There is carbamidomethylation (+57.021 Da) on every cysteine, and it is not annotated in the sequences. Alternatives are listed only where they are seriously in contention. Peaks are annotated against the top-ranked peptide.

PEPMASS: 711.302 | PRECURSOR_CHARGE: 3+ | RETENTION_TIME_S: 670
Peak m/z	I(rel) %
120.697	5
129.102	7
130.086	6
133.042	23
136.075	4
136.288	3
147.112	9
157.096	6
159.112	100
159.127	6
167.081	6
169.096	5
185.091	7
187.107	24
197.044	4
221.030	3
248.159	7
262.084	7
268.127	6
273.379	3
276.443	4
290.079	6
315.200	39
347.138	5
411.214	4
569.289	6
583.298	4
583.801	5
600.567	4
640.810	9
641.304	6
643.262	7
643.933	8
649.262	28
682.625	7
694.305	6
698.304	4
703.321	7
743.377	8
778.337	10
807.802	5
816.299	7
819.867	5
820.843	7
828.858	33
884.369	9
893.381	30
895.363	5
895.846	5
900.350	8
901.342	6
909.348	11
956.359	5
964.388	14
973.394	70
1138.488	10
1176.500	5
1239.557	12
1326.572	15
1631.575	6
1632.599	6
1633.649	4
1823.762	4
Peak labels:
* 147.11 = y1 +K
* 315.20 = y3 +PA
* 743.38 = y7
* 583.30 = y10++ +RHE
* 640.81 = y11++ +D
* 778.34 = y13++ +CD
* 828.86 = y14++ +T
* 893.38 = y15++ +E
* 973.39 = y16++ +C
* 649.26 = y16+++
* 187.11 = b2 +SV
* 347.14 = b3 +C
* 909.35 = b15++
* 129.10 = y1-H2O
* 130.09 = y1-NH3
* 884.37 = y15-H2O++
* 964.39 = y16-H2O++
* 169.10 = b2-H2O
* 900.35 = b15-H2O++
* 159.11 = a2
* 262.08 = int(TC)
* 290.08 = int(CE)
* 133.04 = immonium C(cam)
* 583.80 = y10++ iso1
Interpretation: SVCETCDDRHEGFSHPAK (confident, 99%)
Mods: only the fixed ones
Elemental formula: C86H130N28O32S2
Monoisotopic mass: 2130.8847 Da
Explained intensity: 67%
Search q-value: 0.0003
Protein match: Laminin-like protein lam-2 (lam-2, Q18823)
Position in protein: 89-106
Protein's organism: Caenorhabditis elegans
Precursor neutral mass: 2130.884 Da

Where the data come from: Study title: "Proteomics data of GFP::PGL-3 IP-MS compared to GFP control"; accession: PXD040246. The sample was prepared from Caenorhabditis elegans. Digestion: trypsin. The peptide ions were fragmented by HCD; the mass spectrometer was Orbitrap Exploris 480.